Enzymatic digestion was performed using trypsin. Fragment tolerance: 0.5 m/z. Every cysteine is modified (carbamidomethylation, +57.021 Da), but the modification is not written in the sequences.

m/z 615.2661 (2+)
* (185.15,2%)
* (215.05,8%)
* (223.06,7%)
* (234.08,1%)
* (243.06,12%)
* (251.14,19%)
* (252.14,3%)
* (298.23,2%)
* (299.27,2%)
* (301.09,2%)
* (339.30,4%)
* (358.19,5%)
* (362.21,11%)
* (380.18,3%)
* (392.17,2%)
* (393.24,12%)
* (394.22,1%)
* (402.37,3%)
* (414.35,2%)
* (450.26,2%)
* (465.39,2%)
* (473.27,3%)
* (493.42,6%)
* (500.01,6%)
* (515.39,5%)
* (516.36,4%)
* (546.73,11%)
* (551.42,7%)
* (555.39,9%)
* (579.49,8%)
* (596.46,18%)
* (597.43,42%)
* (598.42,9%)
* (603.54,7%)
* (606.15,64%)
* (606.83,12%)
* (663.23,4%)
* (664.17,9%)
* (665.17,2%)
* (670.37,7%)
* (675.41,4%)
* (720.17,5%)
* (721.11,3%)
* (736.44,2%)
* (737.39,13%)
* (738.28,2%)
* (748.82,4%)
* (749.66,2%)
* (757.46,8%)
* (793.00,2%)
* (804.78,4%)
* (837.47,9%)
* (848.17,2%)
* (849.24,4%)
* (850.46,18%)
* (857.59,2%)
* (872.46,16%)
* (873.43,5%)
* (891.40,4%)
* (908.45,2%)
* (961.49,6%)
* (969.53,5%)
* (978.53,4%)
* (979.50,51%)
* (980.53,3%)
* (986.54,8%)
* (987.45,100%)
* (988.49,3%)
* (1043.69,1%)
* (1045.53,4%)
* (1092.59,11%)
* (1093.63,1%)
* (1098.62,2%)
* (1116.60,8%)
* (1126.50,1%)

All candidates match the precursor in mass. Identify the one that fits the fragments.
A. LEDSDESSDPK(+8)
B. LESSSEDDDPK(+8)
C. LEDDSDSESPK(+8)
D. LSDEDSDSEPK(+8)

C, peptide LEDDSDSESPK(+8).

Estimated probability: 0.99
Annotated peaks:
y3 339.30
y5 555.39
y6 670.37
y7 757.46
y8 872.46
y9 987.45
y10 1116.60
b2 243.06
b3 358.19
b4 473.27
b6 675.41
b8 891.40
b9 978.53
y9-H2O 969.53
p-H2O++ 606.15
y9 13C 988.49